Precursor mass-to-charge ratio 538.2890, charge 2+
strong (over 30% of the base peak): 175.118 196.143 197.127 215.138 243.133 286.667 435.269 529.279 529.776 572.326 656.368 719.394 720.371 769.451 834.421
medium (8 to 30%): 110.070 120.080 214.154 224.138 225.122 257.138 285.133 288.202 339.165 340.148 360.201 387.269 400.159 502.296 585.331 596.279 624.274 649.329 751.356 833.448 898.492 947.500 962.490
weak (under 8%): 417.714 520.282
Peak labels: none
Match: unidentified

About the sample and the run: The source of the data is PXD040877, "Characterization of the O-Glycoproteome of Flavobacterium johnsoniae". The sample was sourced from Flavobacterium johnsoniae UW101. Experimental condition: strain: UW101; material: soluble fraction; extract: SDS-PAGE gel bands, trypsin digest. The protein sample was treated with trypsin for digestion. The spectra were recorded on Orbitrap Fusion Lumos.